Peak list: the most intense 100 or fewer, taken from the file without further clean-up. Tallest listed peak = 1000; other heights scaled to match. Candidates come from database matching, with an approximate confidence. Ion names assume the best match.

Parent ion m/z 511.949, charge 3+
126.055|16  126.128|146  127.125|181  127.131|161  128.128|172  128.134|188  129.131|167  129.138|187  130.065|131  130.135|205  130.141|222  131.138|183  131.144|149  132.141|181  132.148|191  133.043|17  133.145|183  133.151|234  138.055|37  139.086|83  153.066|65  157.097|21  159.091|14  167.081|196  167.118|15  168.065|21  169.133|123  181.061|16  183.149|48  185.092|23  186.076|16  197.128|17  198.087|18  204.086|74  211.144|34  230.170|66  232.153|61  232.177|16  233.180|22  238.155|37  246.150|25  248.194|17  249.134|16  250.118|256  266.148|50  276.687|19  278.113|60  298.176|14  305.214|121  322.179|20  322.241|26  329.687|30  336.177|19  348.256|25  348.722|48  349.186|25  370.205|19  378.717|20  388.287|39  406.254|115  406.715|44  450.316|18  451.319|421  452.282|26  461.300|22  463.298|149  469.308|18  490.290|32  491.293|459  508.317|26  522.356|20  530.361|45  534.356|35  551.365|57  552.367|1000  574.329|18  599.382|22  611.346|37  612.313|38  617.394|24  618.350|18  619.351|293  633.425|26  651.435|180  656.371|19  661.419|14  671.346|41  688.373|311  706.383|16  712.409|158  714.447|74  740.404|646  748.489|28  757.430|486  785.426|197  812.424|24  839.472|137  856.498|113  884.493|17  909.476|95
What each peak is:
ion	m/z
reporter	126.128
reporter	127.125
reporter	127.131
reporter	128.128
reporter	128.134
reporter	129.131
reporter	129.138
reporter	130.135
reporter	130.141
reporter	131.138
reporter	131.144
reporter	132.141
reporter	132.148
reporter	133.145
reporter	133.151
immonium W	159.091
int. PV-CO	169.133
int. PV	197.128
y2++	276.687
int. PVT	298.176
tag ion	305.214
y1	451.319
a1	463.298
b1	491.293
y2-H2O	534.356
y2	552.367
b2	619.351
y3-H2O	633.425
y3	651.435
b3-H3PO4	688.373
y4	748.489
b4-H3PO4	785.426
b5-H3PO4	884.493
Call: [TMTpro]-WQS[Phospho]PVTK[TMTpro] (99%)
Calculated monoisotopic mass: 1532.8249 Da; Matched intensity: 60%; Bond coverage: 6 of 6; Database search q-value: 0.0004; Taxon: Rattus norvegicus; Precursor neutral mass: 1532.825 Da; Stretches of unproven order: none

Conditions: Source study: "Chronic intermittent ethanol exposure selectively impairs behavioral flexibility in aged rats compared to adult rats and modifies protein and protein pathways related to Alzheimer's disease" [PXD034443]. Sample origin: Rattus norvegicus. Recorded for this sample: material: hippocampus; time: aged (70 weeks old at start); extract: phosphopeptide enrichment; tmt mix: ethanol gavage and water gavage rats; fraction: 4. The proteins were cleaved with trypsin. What were the spectra measured on? Q Exactive HF.